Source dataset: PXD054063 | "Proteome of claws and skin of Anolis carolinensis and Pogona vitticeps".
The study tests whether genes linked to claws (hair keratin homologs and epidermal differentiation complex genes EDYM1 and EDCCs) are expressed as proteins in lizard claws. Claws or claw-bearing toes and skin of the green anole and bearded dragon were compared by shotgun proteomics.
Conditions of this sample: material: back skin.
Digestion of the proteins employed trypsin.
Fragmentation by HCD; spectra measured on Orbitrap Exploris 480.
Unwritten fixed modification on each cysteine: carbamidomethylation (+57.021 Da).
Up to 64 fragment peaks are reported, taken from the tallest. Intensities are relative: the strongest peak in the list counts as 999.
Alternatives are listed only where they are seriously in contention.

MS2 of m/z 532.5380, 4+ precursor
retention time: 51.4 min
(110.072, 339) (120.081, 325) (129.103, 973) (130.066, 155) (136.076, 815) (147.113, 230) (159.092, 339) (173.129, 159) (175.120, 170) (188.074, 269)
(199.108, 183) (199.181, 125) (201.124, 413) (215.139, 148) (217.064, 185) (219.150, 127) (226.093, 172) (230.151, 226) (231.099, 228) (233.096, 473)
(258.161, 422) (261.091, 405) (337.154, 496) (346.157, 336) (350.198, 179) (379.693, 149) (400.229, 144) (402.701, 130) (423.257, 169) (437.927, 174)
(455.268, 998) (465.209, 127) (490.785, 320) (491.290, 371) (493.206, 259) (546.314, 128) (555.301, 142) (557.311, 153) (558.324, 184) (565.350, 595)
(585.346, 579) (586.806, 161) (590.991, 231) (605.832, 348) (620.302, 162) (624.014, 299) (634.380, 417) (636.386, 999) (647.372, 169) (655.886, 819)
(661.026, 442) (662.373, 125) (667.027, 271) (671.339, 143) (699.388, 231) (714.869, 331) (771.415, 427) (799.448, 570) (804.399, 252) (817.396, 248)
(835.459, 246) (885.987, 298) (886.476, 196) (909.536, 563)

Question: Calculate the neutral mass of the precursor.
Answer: The value is 2126.123 Da, the product of (m/z − 1.00728) and 4.

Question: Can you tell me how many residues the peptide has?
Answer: Residues: 19.

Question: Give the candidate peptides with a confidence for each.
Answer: PEEHPTLLTEAPLNPKANR (prob. 99%)

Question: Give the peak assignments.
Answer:
ion	m/z
y1 +R	175.120
y5	585.346
y6 +N	699.388
y6²⁺	350.198
y8 +PL	909.536
y8²⁺	455.268
y9²⁺ +A	490.785
y10²⁺ +E	555.301
y11²⁺ +T	605.832
y12²⁺ +L	662.373
b4	493.206
b6²⁺ +PT	346.157
b7 +L	804.399
b7²⁺	402.701
b13²⁺	714.869
b6-H2O²⁺	337.154
a2	199.108
a4	465.209
H immonium	110.072
y9²⁺ iso1	491.290

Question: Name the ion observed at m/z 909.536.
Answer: m/z 909.536 = y8; the last 8 residues (PLNPKANR), charge 1+.